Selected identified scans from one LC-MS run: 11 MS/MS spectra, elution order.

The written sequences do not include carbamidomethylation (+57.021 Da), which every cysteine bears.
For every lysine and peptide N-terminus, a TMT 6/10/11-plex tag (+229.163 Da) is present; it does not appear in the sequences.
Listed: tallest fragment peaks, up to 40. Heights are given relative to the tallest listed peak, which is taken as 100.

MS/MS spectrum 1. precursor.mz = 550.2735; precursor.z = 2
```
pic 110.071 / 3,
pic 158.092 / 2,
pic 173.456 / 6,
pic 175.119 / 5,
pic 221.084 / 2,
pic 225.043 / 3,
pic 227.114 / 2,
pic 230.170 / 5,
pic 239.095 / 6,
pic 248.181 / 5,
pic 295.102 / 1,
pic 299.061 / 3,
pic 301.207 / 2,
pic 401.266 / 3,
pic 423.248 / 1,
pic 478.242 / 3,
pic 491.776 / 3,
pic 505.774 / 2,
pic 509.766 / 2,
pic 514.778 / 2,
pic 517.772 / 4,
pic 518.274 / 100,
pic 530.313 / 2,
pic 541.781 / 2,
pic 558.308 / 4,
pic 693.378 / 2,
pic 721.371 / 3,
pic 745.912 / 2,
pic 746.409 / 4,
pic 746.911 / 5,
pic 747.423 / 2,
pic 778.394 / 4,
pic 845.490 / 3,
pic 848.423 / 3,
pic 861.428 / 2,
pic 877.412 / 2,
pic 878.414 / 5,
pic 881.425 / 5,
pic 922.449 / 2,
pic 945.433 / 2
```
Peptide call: AQEYGM(+15.99)R
Confidence in the match: fairly confident
Competing matches: none
Theoretical neutral mass: 1098.5331 Da
Matched intensity: 61%
Bonds covered: 5 of 6
Order taken from the database: Q2-E3
Annotated peaks:
m/z 518.274: prec-CH4SO^2
m/z 175.119: y1
m/z 230.170: cleaved tag
m/z 558.308: b3
m/z 778.394: b5
m/z 478.242: y4-CH4SO
m/z 721.371: b4
m/z 693.378: a4
m/z 301.207: b1
m/z 530.313: a3
m/z 158.092: y1-NH3
m/z 861.428: b6-CH4SO

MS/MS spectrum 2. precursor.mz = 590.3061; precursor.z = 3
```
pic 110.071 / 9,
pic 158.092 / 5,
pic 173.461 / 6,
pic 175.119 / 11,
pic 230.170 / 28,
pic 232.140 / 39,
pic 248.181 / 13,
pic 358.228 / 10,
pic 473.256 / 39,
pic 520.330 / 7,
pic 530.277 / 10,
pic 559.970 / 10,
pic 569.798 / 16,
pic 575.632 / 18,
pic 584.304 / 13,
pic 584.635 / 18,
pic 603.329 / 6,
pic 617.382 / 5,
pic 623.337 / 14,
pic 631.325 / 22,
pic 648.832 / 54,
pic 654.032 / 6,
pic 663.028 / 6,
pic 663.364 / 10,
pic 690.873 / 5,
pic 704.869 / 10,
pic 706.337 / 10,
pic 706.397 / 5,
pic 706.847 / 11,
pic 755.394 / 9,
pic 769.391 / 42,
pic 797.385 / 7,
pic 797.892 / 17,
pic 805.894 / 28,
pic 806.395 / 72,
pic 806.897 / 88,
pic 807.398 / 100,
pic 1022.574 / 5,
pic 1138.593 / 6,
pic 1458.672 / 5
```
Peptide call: QDGTPCKYEGR
Confidence in the match: confident
Competing matches: none
Theoretical neutral mass: 1767.8980 Da
Matched intensity: 43%
Bonds covered: 8 of 10
Order taken from the database: P5-K7
Annotated peaks:
m/z 648.832: y9^2
m/z 769.391: b9^2
m/z 473.256: b2
m/z 232.140: y2
m/z 230.170: cleaved tag
m/z 631.325: b4
m/z 584.635: prec-NH3^3
m/z 569.798: y7^2
m/z 623.337: b7^2
m/z 584.304: prec-H2O^3
m/z 175.119: y1
m/z 530.277: b3
m/z 704.869: b8^2
m/z 358.228: b1
m/z 603.329: a4
m/z 1138.593: y7
m/z 158.092: y1-NH3

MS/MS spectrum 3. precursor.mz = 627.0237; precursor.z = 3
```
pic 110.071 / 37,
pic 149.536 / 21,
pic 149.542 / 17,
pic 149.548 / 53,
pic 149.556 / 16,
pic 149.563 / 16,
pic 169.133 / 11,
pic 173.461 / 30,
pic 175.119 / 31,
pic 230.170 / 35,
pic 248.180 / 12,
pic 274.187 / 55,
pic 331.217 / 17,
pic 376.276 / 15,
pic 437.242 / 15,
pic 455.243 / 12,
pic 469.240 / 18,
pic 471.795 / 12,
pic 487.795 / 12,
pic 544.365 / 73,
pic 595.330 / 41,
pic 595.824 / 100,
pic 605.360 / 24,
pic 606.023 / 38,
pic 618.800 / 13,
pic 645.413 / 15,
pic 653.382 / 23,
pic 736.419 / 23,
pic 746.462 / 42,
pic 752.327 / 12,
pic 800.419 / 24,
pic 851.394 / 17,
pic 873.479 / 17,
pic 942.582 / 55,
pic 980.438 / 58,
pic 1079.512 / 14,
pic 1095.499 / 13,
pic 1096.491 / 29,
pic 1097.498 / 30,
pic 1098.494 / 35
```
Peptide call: TPPQM(+15.99)HPVTTPAK
Confidence in the match: confident
Competing matches: none
Theoretical neutral mass: 1878.0439 Da
Matched intensity: 36%
Bonds covered: 8 of 12
Order taken from the database: P2-Q4, P7-V8, P11-A12
Annotated peaks:
m/z 544.365: y3
m/z 942.582: y7
m/z 746.462: y5
m/z 110.071: imm. H
m/z 230.170: cleaved tag
m/z 800.419: b5
m/z 653.382: b4
m/z 736.419: b5-CH4SO
m/z 469.240: b6^2
m/z 873.479: b6-CH4SO
m/z 331.217: b1
m/z 645.413: y4
m/z 376.276: y1
m/z 471.795: y7^2

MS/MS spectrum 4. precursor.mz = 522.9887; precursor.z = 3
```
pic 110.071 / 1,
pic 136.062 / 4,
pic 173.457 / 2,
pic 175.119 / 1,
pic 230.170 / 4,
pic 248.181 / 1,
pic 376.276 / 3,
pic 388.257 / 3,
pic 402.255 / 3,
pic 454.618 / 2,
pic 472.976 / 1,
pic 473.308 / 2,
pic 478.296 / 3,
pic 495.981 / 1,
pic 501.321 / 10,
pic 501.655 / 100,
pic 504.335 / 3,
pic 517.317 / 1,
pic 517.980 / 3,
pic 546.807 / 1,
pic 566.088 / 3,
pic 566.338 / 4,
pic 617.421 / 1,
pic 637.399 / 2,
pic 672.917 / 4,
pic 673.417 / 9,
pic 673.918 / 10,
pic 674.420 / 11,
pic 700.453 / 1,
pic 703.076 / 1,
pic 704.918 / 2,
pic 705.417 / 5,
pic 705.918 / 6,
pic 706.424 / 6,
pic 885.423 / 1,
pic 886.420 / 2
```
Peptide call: KSEM(+15.99)LQK
Confidence in the match: fairly confident
Competing matches: none
Theoretical neutral mass: 1565.9419 Da
Matched intensity: 53%
Bonds covered: 4 of 6
Order taken from the database: K1-E3
Annotated peaks:
m/z 501.655: prec-CH4SO^3
m/z 230.170: cleaved tag
m/z 402.255: b3^2
m/z 376.276: y1
m/z 504.335: y2
m/z 617.421: y3
m/z 517.317: prec-NH3^3
m/z 700.453: y4-CH4SO

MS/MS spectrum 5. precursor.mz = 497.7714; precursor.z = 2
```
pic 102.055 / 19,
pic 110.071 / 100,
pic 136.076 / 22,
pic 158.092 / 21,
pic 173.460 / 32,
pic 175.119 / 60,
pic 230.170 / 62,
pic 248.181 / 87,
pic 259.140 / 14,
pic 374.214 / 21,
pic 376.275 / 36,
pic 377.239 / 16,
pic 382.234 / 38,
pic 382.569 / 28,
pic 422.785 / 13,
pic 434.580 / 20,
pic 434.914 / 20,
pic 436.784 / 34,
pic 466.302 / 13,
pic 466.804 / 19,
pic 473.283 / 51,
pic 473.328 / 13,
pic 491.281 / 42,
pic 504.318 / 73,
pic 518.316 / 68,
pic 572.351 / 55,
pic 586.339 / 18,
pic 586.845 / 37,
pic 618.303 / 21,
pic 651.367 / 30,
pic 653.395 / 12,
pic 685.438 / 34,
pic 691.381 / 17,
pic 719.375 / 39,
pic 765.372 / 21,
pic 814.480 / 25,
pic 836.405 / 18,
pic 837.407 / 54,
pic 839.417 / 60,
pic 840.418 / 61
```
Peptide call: FGGPMTR
Confidence in the match: fairly confident
Competing matches: none
Theoretical neutral mass: 993.5269 Da
Matched intensity: 20%
Bonds covered: 4 of 6
Order taken from the database: P4-M5
Annotated peaks:
m/z 230.170: cleaved tag
m/z 175.119: y1
m/z 491.281: b3
m/z 719.375: b5
m/z 158.092: y1-NH3
m/z 618.303: y6
m/z 691.381: a5
m/z 377.239: b1
m/z 259.140: y2-NH3

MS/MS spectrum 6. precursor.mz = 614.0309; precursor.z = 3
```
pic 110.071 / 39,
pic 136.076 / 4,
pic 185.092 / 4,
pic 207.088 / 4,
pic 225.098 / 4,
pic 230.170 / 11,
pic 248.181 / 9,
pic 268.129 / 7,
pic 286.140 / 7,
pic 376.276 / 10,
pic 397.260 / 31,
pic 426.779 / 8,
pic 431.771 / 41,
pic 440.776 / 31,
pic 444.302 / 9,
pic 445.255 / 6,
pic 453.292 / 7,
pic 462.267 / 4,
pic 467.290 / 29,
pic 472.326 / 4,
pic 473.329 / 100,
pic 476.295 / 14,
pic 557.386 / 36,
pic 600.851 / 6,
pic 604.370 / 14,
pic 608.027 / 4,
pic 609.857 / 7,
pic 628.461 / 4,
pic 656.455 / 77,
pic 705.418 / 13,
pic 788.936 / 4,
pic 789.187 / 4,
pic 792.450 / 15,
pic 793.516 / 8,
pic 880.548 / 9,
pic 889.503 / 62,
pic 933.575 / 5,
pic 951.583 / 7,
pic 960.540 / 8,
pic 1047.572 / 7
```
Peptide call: TLLVHSAPSTMPK
Confidence in the match: confident
Competing matches: none
Theoretical neutral mass: 1839.0694 Da
Matched intensity: 93%
Bonds covered: 11 of 12
Order taken from the database: T1-L2
Annotated peaks:
m/z 473.329: y2
m/z 656.455: b4
m/z 889.503: y6
m/z 431.771: b6-H2O^2
m/z 110.071: imm. H
m/z 557.386: b3
m/z 440.776: b6^2
m/z 397.260: b5^2
m/z 467.290: b7-H2O^2
m/z 792.450: y5
m/z 604.370: y3
m/z 476.295: b7^2
m/z 705.418: y4
m/z 230.170: cleaved tag
m/z 376.276: y1
m/z 444.302: b2
m/z 880.548: b6
m/z 793.516: b5
m/z 960.540: y7
m/z 951.583: b7
m/z 268.129: int(PST-H2O)
m/z 286.140: int(PST)
m/z 609.857: b10-H2O^2
m/z 1047.572: y8
m/z 445.255: y6^2
m/z 933.575: b7-H2O
m/z 628.461: a4
m/z 608.027: prec-H2O^3
m/z 225.098: int(HS)
m/z 207.088: int(HS-H2O)
m/z 185.092: int(PS)

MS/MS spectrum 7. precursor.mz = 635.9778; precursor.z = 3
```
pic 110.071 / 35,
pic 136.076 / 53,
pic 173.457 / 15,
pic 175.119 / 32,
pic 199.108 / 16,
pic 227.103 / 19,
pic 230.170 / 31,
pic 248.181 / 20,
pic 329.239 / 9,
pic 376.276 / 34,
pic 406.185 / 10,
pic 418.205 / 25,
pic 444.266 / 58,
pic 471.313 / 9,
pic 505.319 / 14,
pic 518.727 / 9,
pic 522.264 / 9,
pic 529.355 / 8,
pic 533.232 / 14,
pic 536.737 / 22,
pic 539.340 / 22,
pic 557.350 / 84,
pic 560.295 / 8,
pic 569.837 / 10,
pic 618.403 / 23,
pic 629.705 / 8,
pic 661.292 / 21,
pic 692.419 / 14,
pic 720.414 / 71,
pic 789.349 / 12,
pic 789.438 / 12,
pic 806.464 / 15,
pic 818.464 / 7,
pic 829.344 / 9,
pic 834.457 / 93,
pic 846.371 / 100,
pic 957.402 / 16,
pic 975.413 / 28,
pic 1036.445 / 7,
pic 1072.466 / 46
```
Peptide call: VDLYNPEGQQDQDR
Confidence in the match: confident
Competing matches: none
Theoretical neutral mass: 1904.9067 Da
Matched intensity: 78%
Bonds covered: 12 of 13
Order taken from the database: Q12-D13
Annotated peaks:
m/z 846.371: y7
m/z 834.457: b5
m/z 557.350: b3
m/z 720.414: b4
m/z 444.266: b2
m/z 136.076: imm. Y
m/z 1072.466: y9
m/z 175.119: y1
m/z 230.170: cleaved tag
m/z 975.413: y8
m/z 418.205: y3
m/z 536.737: y9^2
m/z 539.340: b3-H2O
m/z 661.292: y5
m/z 227.103: int(PE)
m/z 199.108: int(PE-CO)
m/z 957.402: y8-H2O
m/z 806.464: a5
m/z 533.232: y4
m/z 692.419: a4
m/z 789.349: y6
m/z 329.239: b1
m/z 829.344: y7-NH3
m/z 529.355: a3

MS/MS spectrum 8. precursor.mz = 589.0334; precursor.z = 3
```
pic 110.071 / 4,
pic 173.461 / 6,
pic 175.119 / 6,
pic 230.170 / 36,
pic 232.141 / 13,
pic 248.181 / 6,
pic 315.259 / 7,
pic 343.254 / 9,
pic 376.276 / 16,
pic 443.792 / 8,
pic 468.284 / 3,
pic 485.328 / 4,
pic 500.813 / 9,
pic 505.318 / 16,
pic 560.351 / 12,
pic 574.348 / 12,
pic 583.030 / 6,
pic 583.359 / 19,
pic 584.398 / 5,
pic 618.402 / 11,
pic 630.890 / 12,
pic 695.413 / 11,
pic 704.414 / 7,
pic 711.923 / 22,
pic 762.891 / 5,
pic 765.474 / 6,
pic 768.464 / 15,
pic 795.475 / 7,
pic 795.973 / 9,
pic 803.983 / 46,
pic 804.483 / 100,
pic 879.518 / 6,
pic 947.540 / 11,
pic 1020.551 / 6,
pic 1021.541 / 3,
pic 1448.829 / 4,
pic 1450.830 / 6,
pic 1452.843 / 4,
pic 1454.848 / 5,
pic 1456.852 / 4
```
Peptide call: IGKENFIEK
Confidence in the match: confident
Competing matches: none
Theoretical neutral mass: 1764.0754 Da
Matched intensity: 41%
Bonds covered: 6 of 8
Order taken from the database: G2-E4
Annotated peaks:
m/z 230.170: cleaved tag
m/z 711.923: y8^2
m/z 583.359: prec-NH3^3
m/z 505.318: y2
m/z 376.276: y1
m/z 574.348: b6^2
m/z 630.890: b7^2
m/z 618.402: y3
m/z 695.413: b8^2
m/z 500.813: b5^2
m/z 343.254: b1
m/z 443.792: b4^2
m/z 315.259: a1
m/z 765.474: y4
m/z 583.030: prec-H2O^3
m/z 879.518: y5

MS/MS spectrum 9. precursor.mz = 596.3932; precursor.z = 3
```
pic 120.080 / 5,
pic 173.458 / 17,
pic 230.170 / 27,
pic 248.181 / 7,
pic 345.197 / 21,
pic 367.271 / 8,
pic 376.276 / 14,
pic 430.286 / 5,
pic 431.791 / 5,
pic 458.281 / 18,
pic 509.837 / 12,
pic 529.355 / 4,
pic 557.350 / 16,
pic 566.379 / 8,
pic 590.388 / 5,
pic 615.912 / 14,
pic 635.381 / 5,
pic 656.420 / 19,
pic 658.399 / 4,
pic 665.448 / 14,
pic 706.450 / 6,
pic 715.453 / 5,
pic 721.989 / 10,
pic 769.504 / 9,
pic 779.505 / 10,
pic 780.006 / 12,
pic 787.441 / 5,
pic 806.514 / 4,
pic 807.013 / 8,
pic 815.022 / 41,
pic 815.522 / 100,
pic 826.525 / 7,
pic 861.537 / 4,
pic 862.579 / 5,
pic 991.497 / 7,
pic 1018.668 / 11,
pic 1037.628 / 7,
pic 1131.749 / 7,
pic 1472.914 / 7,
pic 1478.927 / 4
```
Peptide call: DIVVLGVEKK
Confidence in the match: confident
Competing matches: none
Theoretical neutral mass: 1786.1537 Da
Matched intensity: 49%
Bonds covered: 9 of 9
Order taken from the database: none
Annotated peaks:
m/z 230.170: cleaved tag
m/z 345.197: b1
m/z 656.420: b4
m/z 458.281: b2
m/z 557.350: b3
m/z 615.912: y7^2
m/z 665.448: y8^2
m/z 376.276: y1
m/z 509.837: y5^2
m/z 1018.668: y5
m/z 721.989: y9^2
m/z 769.504: b5
m/z 566.379: y6^2
m/z 367.271: y2^2
m/z 826.525: b6
m/z 1131.749: y6
m/z 706.450: b9^2
m/z 590.388: prec-H2O^3
m/z 862.579: y3
m/z 431.791: y3^2
m/z 430.286: a2
m/z 529.355: a3

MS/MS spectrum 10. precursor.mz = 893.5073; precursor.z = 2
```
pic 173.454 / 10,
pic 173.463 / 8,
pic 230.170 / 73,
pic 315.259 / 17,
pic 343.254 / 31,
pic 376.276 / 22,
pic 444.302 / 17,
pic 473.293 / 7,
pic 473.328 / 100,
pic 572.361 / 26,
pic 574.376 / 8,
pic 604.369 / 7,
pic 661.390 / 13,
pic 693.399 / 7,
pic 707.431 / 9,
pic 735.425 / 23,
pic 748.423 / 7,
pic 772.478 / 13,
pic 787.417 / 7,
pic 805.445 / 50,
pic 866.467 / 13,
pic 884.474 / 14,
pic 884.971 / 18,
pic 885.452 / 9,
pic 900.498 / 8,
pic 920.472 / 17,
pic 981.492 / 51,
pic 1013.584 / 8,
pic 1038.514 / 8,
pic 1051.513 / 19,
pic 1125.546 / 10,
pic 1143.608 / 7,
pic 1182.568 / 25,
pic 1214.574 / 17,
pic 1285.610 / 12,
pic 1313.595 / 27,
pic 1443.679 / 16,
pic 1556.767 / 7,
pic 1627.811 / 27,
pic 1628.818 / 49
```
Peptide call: SGVGLSSYLSTEK
Confidence in the match: fairly confident
Competing matches: none
Theoretical neutral mass: 1784.9926 Da
Matched intensity: 14%
Bonds covered: 4 of 12
Order taken from the database: S1-V3, G4-L5, S6-L9, S10-E12
Annotated peaks:
m/z 230.170: cleaved tag
m/z 376.276: y1
m/z 693.399: y4
m/z 1143.608: y8
m/z 473.293: b3
Likely co-fragmented peptide: LTQYMDGSGMPK (2+, m/z 893.47): b2 444.302, y2 473.328, b3 572.361, y3 604.369, y4 661.390, b4 735.425, y5 748.423, y6 805.445, b5 866.467, y7 920.472, b6 981.492, b7 1038.514, y8 1051.513, b8 1125.546, b9 1182.568, y9 1214.574, y11 1443.679

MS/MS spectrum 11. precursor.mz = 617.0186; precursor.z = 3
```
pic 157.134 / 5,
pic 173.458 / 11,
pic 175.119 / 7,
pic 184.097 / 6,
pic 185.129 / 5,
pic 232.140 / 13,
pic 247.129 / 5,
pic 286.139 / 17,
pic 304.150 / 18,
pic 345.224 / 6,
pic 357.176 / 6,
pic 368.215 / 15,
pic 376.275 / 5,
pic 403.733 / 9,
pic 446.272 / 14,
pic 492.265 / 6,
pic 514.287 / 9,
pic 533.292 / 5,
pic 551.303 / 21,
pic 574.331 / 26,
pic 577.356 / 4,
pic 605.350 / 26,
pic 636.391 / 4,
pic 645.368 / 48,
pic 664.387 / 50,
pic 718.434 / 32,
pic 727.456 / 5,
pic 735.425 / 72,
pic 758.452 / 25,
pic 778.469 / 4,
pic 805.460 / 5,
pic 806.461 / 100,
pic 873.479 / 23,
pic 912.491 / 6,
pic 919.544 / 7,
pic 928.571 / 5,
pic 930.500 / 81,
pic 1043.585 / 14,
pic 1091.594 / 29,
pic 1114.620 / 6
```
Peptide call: GYTLAALGDLAQTLGR
Confidence in the match: confident
Competing matches: none
Theoretical neutral mass: 1848.0308 Da
Matched intensity: 79%
Bonds covered: 13 of 15
Order taken from the database: G1-T3
Annotated peaks:
m/z 806.461: b6
m/z 930.500: y9
m/z 735.425: b5
m/z 664.387: b4
m/z 645.368: y6
m/z 1091.594: b9
m/z 574.331: y5
m/z 758.452: y7
m/z 873.479: y8
m/z 551.303: b3
m/z 286.139: int(LGD)
m/z 1043.585: y10
m/z 446.272: y4
m/z 232.140: y2
m/z 919.544: b7
m/z 175.119: y1
m/z 912.491: y9-H2O
m/z 357.176: int(ALGD)
m/z 345.224: y3
m/z 1114.620: y11
m/z 185.129: int(LA)
m/z 157.134: int(LA-CO)
m/z 533.292: b3-H2O
m/z 636.391: a4
m/z 778.469: a6

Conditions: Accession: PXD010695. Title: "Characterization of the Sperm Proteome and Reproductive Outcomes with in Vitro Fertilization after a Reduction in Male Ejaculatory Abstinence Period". Organism: Homo sapiens. The sample: material: sperm from semen; clinical group: normal. Proteins were digested with trypsin. The peptide ions were fragmented by HCD; the mass spectrometer was Orbitrap Fusion.